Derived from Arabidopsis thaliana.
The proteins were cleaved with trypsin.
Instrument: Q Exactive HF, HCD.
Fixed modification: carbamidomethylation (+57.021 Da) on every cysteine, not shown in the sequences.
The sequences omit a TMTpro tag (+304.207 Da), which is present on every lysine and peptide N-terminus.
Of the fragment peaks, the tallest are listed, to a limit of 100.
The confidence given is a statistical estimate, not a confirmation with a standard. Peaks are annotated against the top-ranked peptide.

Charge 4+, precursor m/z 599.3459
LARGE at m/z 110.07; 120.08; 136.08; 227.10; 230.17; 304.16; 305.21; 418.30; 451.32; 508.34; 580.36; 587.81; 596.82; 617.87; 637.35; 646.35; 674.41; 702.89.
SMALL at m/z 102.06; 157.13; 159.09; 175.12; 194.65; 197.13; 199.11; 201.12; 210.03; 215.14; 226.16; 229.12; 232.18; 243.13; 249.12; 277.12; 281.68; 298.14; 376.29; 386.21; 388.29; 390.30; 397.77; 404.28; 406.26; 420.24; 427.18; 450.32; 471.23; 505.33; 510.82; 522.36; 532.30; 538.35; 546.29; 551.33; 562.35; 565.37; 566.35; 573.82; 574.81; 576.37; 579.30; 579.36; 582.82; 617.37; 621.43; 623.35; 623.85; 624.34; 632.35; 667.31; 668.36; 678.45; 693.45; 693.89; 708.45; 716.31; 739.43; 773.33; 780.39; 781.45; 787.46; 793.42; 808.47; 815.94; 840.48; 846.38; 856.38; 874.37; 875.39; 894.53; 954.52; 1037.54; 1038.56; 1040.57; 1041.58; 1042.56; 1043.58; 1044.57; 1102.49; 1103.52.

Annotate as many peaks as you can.
451.32	y1
226.16	y1 2+
580.36	y2
693.45	y3
406.26	b1
505.33	b2
576.37	b3
739.43	b4
840.48	b5
954.52	b6
546.29	b7 2+
596.82	b8 2+
646.35	b9 2+
702.89	b10 2+
815.94	b12 2+
562.35	y2-H2O
281.68	y2-H2O 2+
587.81	b8-H2O 2+
637.35	b9-H2O 2+
693.89	b10-H2O 2+
298.14	internal-PEA
102.06	imm. E
110.07	imm. H
136.08	imm. Y
305.21	intact tag

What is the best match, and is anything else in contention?
1. TVAYTNHTVLPEALEK (high)

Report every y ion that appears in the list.
y1, y2 and y3.

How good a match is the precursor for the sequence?
Compared with the calculated m/z (599.3436), the error amounts to +3.9 ppm.